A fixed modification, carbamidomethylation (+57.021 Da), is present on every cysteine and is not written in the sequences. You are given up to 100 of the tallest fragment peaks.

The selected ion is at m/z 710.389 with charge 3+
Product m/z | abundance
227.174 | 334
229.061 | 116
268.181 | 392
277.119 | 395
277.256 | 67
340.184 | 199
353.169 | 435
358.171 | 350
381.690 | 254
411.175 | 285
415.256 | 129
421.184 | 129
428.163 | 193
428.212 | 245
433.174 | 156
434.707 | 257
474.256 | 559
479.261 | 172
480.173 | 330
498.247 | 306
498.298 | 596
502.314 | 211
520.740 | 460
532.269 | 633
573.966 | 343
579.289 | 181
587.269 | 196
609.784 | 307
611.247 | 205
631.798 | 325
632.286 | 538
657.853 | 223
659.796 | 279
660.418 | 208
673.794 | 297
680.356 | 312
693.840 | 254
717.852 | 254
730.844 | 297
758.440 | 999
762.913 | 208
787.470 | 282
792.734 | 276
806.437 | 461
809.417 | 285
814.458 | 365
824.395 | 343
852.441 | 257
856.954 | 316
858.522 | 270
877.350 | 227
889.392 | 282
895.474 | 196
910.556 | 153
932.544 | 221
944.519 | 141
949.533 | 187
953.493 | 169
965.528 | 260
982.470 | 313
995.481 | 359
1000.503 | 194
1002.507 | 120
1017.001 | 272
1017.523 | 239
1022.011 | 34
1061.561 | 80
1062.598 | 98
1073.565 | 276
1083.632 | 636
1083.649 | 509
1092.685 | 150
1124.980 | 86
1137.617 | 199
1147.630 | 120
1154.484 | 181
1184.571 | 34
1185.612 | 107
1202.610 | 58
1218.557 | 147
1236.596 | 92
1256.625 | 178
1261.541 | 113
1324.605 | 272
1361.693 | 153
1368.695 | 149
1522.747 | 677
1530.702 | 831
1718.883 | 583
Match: LLLAPVYHCLHYFELLK
Reliability: fairly confident, 90%
Other possibilities: n/a
Chemical formula: C104H157N23O23S; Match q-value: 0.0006; Source protein: Son of sevenless homolog 1 (Sos1, Q62245)
What each peak is: 227.174 [b2], 502.314 [y4], 680.356 [y10^2], 895.474 [y14^2], 949.533 [y7], 1062.598 [y8], 1522.747 [y11], 1718.883 [y13]

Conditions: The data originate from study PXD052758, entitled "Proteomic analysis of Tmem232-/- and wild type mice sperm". Sample from Mus musculus. Sample details: material: sperm from caudal epididymis; time: 8 weeks old; multiplexed genotypes: Tmem232 knockout and wild type. Digestion was done with trypsin. Source instrument: timsTOF Pro. These are deconvoluted peaks, so an ion of higher charge, the precursor included, can appear at its 1+ m/z.